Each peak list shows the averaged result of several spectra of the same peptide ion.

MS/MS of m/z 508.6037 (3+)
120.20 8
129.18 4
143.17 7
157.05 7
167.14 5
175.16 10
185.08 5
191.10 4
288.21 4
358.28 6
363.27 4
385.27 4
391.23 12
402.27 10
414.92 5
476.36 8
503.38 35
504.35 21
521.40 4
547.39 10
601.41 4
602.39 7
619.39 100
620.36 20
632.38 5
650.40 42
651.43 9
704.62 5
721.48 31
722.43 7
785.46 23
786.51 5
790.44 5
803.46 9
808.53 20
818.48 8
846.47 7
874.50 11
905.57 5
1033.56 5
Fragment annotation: 175.16 (y1); 288.21 (y2); 402.27 (y3); 503.38 (y4); 650.40 (y5); 721.48 (y6); 808.53 (y7); 905.57 (y8); 391.23 (b3); 619.39 (b5); 803.46 (b7); 874.50 (b8); 385.27 (y3-NH3); 632.38 (y5-H2O); 790.44 (y7-H2O); 601.41 (b5-H2O); 602.39 (b5-NH3); 785.46 (b7-H2O); 129.18 (a1); 363.27 (a3); 476.36 (a4); 120.20 (imm(F)); 620.36 (b5 M+1); 651.43 (y5 M+1); 722.43 (y6 M+1); 786.51 (b7-H2O M+1)
Peptide call: RYALDPSAFTNLR, probability 0.99
Chemical formula: C68H106N20O20
Calculated monoisotopic mass: 1522.7892 Da
Intensity explained: 80%
Backbone bonds with an ion: 9 of 12
Residues whose order the peaks leave open: R1-A3, L4-D5

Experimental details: The material is from Zea mays. Fragmentation | HCD. Low-resolution MS/MS; allow 0.5 m/z on fragment masses.